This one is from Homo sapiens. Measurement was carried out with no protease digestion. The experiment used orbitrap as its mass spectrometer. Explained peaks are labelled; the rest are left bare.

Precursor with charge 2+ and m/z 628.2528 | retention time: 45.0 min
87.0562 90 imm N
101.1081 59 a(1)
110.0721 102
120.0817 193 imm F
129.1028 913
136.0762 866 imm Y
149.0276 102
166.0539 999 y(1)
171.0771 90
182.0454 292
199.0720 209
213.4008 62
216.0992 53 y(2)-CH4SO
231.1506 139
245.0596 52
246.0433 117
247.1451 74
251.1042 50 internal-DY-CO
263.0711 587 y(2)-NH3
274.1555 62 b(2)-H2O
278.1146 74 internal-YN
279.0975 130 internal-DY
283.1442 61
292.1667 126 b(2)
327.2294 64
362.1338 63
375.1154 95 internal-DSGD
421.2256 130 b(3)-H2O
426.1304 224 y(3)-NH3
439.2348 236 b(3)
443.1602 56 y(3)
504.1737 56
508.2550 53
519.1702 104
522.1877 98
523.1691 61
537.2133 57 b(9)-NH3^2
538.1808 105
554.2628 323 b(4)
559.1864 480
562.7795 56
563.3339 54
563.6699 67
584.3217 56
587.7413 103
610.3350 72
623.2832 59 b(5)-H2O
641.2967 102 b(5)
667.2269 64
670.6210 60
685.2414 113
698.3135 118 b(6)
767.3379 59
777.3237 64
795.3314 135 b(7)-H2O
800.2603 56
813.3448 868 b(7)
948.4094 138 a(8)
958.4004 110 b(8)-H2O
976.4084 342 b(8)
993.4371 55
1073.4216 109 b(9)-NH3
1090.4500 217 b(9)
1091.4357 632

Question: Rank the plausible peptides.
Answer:
* KYFDSGDYNM(ox) (99%)

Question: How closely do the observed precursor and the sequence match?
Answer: The theoretical value, m/z 628.2504, yields a relative error of +3.8 ppm.